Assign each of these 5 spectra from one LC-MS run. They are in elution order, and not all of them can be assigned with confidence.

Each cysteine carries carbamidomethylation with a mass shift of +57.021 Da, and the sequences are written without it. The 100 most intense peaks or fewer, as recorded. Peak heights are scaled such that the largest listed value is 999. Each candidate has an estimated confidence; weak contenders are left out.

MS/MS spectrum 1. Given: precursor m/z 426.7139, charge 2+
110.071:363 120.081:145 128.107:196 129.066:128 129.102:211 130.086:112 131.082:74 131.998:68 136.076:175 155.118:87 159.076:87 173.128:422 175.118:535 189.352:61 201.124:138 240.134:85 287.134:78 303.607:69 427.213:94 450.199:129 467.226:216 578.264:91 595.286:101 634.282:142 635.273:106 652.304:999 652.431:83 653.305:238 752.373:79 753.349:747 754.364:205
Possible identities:
* VTGQYER | confident
Formula: C36H57N11O13 | Species: Homo sapiens | Peptide ends: one end was not made by the enzyme | Order not fixed by the main ion series: Y5-E6
Annotated peaks: 652.304 y5, 753.349 y6, 175.118 y1, 173.128 a2, 653.305 y5 iso1, 467.226 y3, 136.076 imm Y, 201.124 b2, 450.199 y3-17, 635.273 y5-17, 595.286 y4, 578.264 y4-17, 159.076 int TG, 240.134 b3-18, 287.134 y2-17, 131.082 int TG-28

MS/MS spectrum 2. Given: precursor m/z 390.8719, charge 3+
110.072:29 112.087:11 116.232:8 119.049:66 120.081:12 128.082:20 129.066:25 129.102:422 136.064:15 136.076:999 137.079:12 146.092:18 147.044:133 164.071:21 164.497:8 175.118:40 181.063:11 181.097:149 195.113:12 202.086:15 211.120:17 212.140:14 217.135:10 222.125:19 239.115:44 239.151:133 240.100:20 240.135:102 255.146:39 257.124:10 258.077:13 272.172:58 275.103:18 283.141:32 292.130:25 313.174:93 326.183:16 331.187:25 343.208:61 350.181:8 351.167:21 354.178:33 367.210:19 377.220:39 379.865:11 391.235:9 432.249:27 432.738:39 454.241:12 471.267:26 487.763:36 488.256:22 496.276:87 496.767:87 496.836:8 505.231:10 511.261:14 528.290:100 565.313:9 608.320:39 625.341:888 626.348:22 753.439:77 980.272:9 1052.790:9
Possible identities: unknown

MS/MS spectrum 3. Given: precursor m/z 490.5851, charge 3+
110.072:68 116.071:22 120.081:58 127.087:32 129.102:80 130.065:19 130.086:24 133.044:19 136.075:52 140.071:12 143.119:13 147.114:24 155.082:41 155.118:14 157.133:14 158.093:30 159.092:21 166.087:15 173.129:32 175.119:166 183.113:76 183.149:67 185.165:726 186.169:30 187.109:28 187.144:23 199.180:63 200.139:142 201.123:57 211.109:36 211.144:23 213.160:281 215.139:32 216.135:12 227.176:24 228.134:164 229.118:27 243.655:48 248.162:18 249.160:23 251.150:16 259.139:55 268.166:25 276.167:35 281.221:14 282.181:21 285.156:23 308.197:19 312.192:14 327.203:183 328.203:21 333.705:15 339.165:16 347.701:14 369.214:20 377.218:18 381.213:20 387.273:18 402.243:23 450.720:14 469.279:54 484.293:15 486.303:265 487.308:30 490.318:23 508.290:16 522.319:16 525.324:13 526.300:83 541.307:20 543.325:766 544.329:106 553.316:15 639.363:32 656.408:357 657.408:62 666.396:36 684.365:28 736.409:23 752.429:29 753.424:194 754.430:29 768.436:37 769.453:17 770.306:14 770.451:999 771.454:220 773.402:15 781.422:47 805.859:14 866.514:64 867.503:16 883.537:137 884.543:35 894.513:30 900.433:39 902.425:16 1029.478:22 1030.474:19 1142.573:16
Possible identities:
* LDVLETDCHVLR | leaning
Annotated peaks: 175.119 y1, 110.072 imm H, 201.123 a2, 900.433 y7, 211.109 b2-18, 158.093 y1-17, 684.365 y5, 229.118 b2, 1029.478 y8, 133.044 imm C(cam), 1030.474 y8 iso1, 387.273 y3, 1142.573 y9, 450.720 y7^2

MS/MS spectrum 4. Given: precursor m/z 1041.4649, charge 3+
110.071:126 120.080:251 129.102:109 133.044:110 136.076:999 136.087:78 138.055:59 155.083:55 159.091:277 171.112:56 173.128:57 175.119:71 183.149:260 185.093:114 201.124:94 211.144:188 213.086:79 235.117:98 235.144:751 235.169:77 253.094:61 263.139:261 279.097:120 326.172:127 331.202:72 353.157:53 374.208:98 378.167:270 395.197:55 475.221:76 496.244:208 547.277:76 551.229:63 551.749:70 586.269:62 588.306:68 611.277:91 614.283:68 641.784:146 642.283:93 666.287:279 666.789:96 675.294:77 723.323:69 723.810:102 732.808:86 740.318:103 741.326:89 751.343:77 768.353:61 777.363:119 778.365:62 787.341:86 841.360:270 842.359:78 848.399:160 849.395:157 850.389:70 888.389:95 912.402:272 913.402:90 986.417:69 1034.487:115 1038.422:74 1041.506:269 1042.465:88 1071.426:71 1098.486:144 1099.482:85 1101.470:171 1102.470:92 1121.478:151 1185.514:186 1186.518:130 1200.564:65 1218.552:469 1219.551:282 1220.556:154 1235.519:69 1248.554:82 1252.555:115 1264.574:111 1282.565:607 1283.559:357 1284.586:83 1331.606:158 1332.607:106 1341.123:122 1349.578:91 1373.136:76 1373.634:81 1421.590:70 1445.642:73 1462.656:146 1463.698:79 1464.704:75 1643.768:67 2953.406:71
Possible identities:
* VYDPLYCESVHN[+0.9840]FTLPSWATEDTM[+15.9949]TK at M+1 | fairly confident
Formula: C139H201N31O47S2 | Species: Homo sapiens | Order not fixed by the main ion series: V1-Y2, Y6-N12, F13-L15, M24-K26
Annotated peaks: 136.076 imm Y, 235.144 a2, 1282.565 y11, 1283.559 y11 iso1, 159.091 imm W, 912.402 y8, 378.167 b3, 841.360 y7, 263.139 b2, 183.149 int PL-28, 120.080 imm F, 496.244 y4, 211.144 int PL, 1185.514 y10, 848.399 y8-64, 849.395 y8-64 iso1, 641.784 y11^2, 1098.486 y9, 1186.518 y10 iso1, 326.172 int DPL, 110.071 imm H, 279.097 int YD, 777.363 y7-64, 1034.487 y9-64, 185.093 int PS, 1264.574 y11-18, 133.044 imm C(cam), 129.102 y1-18, 740.318 y6, 374.208 int PLY, 642.283 y11^2 iso1, 611.277 y5, 913.402 y8 iso1, 741.326 y6 iso1, 1099.482 y9 iso1, 213.086 int DP, 842.359 y7 iso1, 475.221 b4, 547.277 y5-64, 588.306 b5, 1643.768 y14, 778.365 y7-64 iso1, 253.094 int HN[+0.9840], 395.197 y3

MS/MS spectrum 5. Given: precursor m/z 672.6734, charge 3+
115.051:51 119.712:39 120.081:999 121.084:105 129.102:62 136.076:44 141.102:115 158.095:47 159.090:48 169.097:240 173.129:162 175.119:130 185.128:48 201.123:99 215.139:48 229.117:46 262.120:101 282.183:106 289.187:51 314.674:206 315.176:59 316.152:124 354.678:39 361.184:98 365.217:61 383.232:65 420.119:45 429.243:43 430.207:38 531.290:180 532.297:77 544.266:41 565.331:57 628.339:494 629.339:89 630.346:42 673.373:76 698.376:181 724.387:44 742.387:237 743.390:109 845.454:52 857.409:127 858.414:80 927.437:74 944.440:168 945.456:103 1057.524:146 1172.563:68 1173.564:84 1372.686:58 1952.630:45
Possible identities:
* [+43.0058]-AFPALTSLDLSDNPGLGER | fairly confident
Formula: C87H138N24O31 | Species: Homo sapiens | Order not fixed by the main ion series: P3-A4, L5-T6, S7-L8, G15-L16, G17-E18
Annotated peaks: 120.081 imm F, 628.339 y6, 169.097 int PA, 742.387 y7, 314.674 y6^2, 531.290 y5, 944.440 y9, 173.129 int SL-28, 1057.524 y10, 175.119 y1, 857.409 y8, 316.152 int SLD, 141.102 int PA-28, 743.390 y7 iso1, 282.183 int PAL, 121.084 imm F iso1, 262.120 b2, 201.123 int SL, 361.184 y3, 629.339 y6 iso1, 1173.564 y11 iso1, 858.414 y8 iso1, 532.297 y5 iso1, 1172.563 y11, 383.232 int PALT, 315.176 y6^2 iso1, 1372.686 y13, 115.051 b1, 215.139 int LT, 185.128 int AL, 158.095 y1-17, 229.117 int LD, 724.387 y7-18, 630.346 y6 iso2, 430.207 b4

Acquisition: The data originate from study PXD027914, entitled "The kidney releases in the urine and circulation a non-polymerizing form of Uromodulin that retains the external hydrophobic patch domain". Sample origin: Homo sapiens. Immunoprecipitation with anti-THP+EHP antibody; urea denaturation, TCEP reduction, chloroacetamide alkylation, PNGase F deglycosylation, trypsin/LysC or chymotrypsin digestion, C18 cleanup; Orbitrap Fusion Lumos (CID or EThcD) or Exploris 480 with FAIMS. The sample: material: urine; method: Orbitrap Exploris 480, FAIMS 3 compensation voltages, 180 min gradient. Digestion enzyme: trypsin. Fragmentation mode: HCD.